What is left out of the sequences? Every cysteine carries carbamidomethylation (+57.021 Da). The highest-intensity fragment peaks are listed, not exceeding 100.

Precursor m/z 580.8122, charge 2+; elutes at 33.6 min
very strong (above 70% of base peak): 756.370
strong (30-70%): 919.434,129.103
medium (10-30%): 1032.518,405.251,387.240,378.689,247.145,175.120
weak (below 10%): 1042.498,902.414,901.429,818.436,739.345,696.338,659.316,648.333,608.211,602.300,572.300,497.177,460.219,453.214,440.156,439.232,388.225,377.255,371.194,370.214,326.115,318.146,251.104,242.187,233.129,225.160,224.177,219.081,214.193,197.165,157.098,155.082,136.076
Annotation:
- 175.120: y1 +R
- 439.232: y3 +YT
- 602.300: y4 +Y
- 659.316: y5 +G
- 756.370: y6 +P
- 378.689: y6++
- 919.434: y7 +Y
- 460.219: y7++
- 1032.518: y8 +L
- 242.187: b2 +KL
- 405.251: b3 +Y
- 739.345: y6-NH3
- 901.429: y7-H2O
- 902.414: y7-NH3
- 224.177: b2-H2O
- 225.160: b2-NH3
- 387.240: b3-H2O
- 388.225: b3-NH3
- 214.193: a2
- 377.255: a3
- 572.300: precursor-NH3++
- 155.082: internal PG
- 318.146: internal YPG
- 136.076: imm Y
Leading candidate: KLYPGYYTR
Reliability: very strong
Other possibilities: none in contention
Theoretical neutral mass: 1159.6026 Da; Mass error: +6.2 ppm; Intensity explained: 76%; Cleavages seen: 7 of 8; Measured neutral mass: 1159.610 Da; Residues the ladder does not order: Y7-T8

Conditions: Biological source: Homo sapiens. Fragmentation | HCD.